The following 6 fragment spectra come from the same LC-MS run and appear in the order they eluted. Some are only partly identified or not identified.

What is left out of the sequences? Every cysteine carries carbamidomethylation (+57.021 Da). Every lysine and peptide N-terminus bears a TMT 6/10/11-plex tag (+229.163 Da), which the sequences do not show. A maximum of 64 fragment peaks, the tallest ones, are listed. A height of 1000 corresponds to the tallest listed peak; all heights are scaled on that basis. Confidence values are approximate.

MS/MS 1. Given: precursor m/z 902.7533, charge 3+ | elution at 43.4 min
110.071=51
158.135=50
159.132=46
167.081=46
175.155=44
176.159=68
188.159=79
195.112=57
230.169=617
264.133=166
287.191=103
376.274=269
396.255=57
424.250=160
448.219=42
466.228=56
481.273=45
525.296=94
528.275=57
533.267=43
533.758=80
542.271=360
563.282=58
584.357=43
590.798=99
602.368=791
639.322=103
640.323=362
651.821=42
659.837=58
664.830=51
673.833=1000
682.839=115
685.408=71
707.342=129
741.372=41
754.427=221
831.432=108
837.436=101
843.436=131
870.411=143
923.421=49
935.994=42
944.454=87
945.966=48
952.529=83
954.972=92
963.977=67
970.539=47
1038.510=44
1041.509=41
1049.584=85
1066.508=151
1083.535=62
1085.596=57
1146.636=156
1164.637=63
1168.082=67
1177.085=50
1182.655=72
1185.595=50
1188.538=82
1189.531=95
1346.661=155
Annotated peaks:
376.274 → y_1 +K
602.368 → y_3 +PE
287.191 → b_1 +G
424.250 → b_2 +H
525.296 → b_3 +T
640.323 → b_4 +D
741.372 → b_5 +T
870.411 → b_6 +E
1083.535 → b_8 +GR
542.271 → b_8²⁺
590.798 → b_9²⁺ +P
639.322 → b_10²⁺ +P
584.357 → y_3-H2O
685.408 → y_4-H3PO4
970.539 → y_7-H3PO4
1164.637 → y_9-H3PO4
1066.508 → b_8-NH3
533.267 → b_8-H2O²⁺
533.758 → b_8-NH3²⁺
1346.661 → b_11-H3PO4
673.833 → b_11-H3PO4²⁺
396.255 → a_2
195.112 → int(PP)
110.071 → imm. H
230.169 → tag ion
Best hit: GHTDTEGRPPS(+79.97)PPPTST(+79.97)PEK
ID confidence: 75%
Runners-up: GHTDTEGRPPS(+79.97)PPPT(+79.97)STPEK, 15%; GHTDTEGRPPS(+79.97)PPPTS(+79.97)TPEK, 5%

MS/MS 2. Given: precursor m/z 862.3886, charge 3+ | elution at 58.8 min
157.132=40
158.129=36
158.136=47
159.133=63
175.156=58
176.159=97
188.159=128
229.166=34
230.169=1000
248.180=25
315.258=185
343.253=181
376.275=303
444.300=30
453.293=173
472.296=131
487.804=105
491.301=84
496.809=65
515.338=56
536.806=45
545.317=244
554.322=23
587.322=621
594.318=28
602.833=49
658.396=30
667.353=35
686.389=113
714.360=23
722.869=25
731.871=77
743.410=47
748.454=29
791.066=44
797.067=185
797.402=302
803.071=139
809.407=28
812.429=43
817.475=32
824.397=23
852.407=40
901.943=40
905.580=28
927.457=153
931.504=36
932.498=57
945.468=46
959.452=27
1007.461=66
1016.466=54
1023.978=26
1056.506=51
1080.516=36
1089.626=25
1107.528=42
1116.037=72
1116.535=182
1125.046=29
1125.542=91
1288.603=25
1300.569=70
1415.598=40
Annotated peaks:
376.275 → y_1 +K
491.301 → y_2 +D
905.580 → y_4 +GK
453.293 → y_4²⁺
343.253 → b_1 +I
472.296 → b_2 +E
587.322 → b_3 +D
686.389 → b_4 +V
743.410 → b_5 +G
487.804 → y_5-H3PO4²⁺
1089.626 → y_6-H3PO4
545.317 → y_6-H3PO4²⁺
602.833 → y_7-H3PO4²⁺
667.353 → y_8-H3PO4²⁺
731.871 → y_9-H3PO4²⁺
812.429 → b_6-H3PO4
927.457 → b_7-H3PO4
1056.506 → b_8-H3PO4
1300.569 → b_10-H3PO4
1415.598 → b_11-H3PO4
315.258 → a_1
444.300 → a_2
658.396 → a_4
230.169 → tag ion
Best hit: IEDVGS(+79.97)DEEDDS(+79.97)GKDK
ID confidence: 99%

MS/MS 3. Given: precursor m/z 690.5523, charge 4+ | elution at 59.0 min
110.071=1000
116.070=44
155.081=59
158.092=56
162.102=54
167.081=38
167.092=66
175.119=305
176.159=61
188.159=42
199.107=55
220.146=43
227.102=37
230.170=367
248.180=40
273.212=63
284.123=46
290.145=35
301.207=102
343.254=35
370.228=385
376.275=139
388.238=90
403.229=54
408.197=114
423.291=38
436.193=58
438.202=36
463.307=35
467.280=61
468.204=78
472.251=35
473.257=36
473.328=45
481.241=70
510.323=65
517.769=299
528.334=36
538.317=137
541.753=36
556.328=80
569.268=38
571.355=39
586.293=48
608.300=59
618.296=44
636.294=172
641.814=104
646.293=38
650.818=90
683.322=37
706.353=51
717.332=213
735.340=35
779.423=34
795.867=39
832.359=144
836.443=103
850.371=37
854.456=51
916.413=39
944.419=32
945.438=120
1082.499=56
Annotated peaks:
175.119 → y_1 +R
290.145 → y_2 +D
403.229 → y_3 +L
301.207 → b_1 +A
468.204 → b_2 +S(+79.97)
636.294 → b_4 +PA
158.092 → y_1-NH3
472.251 → y_4-H3PO4
586.293 → y_5-H3PO4
717.332 → y_6-H3PO4
832.359 → y_7-H3PO4
945.438 → y_8-H3PO4
1082.499 → y_9-H3PO4
541.753 → y_9-H3PO4²⁺
795.867 → y_15-H3PO4²⁺
370.228 → b_2-H3PO4
467.280 → b_3-H3PO4
538.317 → b_4-H3PO4
779.423 → b_7-H3PO4
836.443 → b_8-H3PO4
916.413 → b_8-H2O
273.212 → a_1
608.300 → a_4
155.081 → int(PG)
199.107 → int(PE-CO)
227.102 → int(PE)
284.123 → int(PEG)
436.193 → int(PGSGH)
110.071 → imm. H
230.170 → tag ion
Best hit: AS(+79.97)PAPGSGHPEGPGAHLDMNS(+79.97)LDR
ID confidence: 99%

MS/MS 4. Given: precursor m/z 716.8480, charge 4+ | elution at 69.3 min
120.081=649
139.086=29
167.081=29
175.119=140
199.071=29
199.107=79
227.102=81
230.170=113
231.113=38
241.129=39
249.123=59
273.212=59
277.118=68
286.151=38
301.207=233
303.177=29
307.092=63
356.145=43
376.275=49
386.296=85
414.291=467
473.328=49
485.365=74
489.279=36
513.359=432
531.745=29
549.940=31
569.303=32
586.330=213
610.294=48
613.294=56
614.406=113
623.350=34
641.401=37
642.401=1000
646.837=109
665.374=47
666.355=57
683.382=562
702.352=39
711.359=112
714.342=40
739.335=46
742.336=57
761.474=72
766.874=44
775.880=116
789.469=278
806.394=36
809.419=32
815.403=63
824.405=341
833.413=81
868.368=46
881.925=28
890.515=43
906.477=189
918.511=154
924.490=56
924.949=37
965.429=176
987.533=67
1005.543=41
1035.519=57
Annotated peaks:
175.119 → y_1 +R
303.177 → y_2 +Q
489.279 → y_4 +SV
586.330 → y_5 +P
683.382 → y_6 +P
301.207 → b_1 +A
414.291 → b_2 +L
513.359 → b_3 +V
642.401 → b_4 +E
789.469 → b_5 +F
918.511 → b_6 +E
1005.543 → b_7 +S
286.151 → y_2-NH3
569.303 → y_5-NH3
665.374 → y_6-H2O
666.355 → y_6-NH3
809.419 → y_8-H3PO4
906.477 → y_9-H3PO4
1035.519 → y_10-H3PO4
646.837 → y_12-H3PO4²⁺
711.359 → y_13-H3PO4²⁺
775.880 → y_14-H3PO4²⁺
824.405 → y_15-H3PO4²⁺
924.949 → y_17-H3PO4²⁺
987.533 → b_7-H2O
273.212 → a_1
386.296 → a_2
485.365 → a_3
614.406 → a_4
761.474 → a_5
890.515 → a_6
199.107 → int(PE-CO)
227.102 → int(PE)
249.123 → int(EF-CO)
277.118 → int(EF)
356.145 → int(PEE)
613.294 → int(PEETR)
742.336 → int(PEETRE)
120.081 → imm. F
230.170 → tag ion
Best hit: ALVEFESNPEETREPGS(+79.97)PPSVQR
ID confidence: 95%

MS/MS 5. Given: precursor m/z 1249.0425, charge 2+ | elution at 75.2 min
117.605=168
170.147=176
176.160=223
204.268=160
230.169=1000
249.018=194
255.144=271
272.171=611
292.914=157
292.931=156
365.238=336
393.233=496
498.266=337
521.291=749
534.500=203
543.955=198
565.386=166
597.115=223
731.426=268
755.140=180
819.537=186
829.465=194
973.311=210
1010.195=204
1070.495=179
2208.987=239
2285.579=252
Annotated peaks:
272.171 → y_2 +PR
498.266 → y_4 +PE
393.233 → b_1 +Y
521.291 → b_2 +Q
731.426 → b_4 +PL
255.144 → y_2-NH3
365.238 → a_1
230.169 → tag ion
Best hit: YQPLAS(+79.97)TASDNDFVT(+79.97)PEPR
ID confidence: 40%
Runners-up: YQPLASTAS(+79.97)DNDFVT(+79.97)PEPR, 20%; YQPLAST(+79.97)ASDNDFVT(+79.97)PEPR, 15%; YQPLAS(+79.97)TAS(+79.97)DNDFVTPEPR, 5%

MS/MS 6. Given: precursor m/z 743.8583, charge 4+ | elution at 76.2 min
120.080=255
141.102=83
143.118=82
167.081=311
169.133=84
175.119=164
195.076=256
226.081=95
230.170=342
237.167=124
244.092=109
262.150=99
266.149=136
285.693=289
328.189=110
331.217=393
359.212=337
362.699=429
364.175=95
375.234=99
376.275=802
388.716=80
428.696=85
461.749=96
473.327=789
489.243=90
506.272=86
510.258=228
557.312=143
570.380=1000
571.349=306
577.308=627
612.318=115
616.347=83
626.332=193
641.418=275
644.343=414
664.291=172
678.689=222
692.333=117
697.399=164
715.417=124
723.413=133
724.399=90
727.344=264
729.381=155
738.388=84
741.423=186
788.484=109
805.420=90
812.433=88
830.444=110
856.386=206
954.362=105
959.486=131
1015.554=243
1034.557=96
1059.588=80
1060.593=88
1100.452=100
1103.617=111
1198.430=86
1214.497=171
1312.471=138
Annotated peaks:
175.119 → y_1 +R
262.150 → y_2 +S
375.234 → y_3 +L
571.349 → y_5 +PV
359.212 → b_1 +E
557.312 → b_3 +PT
644.343 → b_4 +S
830.444 → b_6 +VS
959.486 → b_7 +E
741.423 → y_7-H3PO4
626.332 → b_4-H2O
812.433 → b_6-H2O
331.217 → a_1
616.347 → a_4
230.170 → tag ion
Best hit: EPTSVSENEGISTIPS(+79.97)PVTS(+79.97)PVLSR
ID confidence: 55%
Runners-up: EPTSVSENEGISTIPS(+79.97)PVT(+79.97)SPVLSR, 15%; EPTSVSENEGIST(+79.97)IPSPVTS(+79.97)PVLSR, 5%

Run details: The sample is from Homo sapiens. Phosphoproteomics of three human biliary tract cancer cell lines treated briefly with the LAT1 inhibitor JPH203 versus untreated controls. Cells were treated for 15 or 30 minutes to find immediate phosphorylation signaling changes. Tryptic phosphopeptides enriched by Fe(III)-IMAC, TMT 10-plex labeled, mixed, high pH C18 fractionated; nano LC-MS/MS on Q Exactive, MS2-based TMT quantitation. Conditions of this sample: material: biliary tract cancer cells; strain: KKU-055; time: 30 min; extract: Fe(III)-IMAC phosphopeptide enrichment. Protein digestion was performed with trypsin. The spectra were recorded on Q Exactive.